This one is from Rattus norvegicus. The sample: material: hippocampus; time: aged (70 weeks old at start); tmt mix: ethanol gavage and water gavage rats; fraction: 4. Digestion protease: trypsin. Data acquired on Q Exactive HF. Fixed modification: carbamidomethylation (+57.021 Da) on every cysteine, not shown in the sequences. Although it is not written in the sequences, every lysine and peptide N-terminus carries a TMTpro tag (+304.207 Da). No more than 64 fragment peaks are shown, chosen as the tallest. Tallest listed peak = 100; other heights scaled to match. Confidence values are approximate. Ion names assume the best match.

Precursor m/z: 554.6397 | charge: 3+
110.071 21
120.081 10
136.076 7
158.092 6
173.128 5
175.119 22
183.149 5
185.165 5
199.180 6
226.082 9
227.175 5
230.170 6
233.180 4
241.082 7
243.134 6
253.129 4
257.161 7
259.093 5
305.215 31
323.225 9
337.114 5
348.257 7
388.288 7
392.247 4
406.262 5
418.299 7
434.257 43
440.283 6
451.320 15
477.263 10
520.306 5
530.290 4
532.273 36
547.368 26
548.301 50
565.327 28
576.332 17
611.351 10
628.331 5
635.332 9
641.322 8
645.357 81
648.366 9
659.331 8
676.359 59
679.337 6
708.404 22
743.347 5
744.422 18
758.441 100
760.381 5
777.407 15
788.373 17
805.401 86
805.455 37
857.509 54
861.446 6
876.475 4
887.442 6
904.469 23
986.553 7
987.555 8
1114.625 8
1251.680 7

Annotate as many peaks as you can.
ion	m/z
y1-NH3	158.092
y1	175.119
internal-IL-CO	199.180
internal-IL	227.175
internal-EE-H2O	241.082
internal-LE	243.134
y2-NH3	257.161
internal-EE	259.093
whole tag	305.215
a1	406.262
b1	434.257
a2	520.306
b2-H2O	530.290
y4	532.273
b2	548.301
y5-NH3	628.331
y5	645.357
a3	648.366
b3-NH3	659.331
b3	676.359
y6	758.441
a4	777.407
b4-NH3	788.373
b4	805.401
y7	857.509
a5	876.475
b5-NH3	887.442
b5	904.469
y8	986.553
y8+i	987.555

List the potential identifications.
{"ENQEVILEEVR": "99%"}

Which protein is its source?
Sortilin-related receptor (Sorl1, P0DSP1), residues 288 to 298.

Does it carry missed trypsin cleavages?
Count: 0.

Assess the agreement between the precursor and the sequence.
Theoretical m/z = 554.6392, thus error = +1.0 ppm.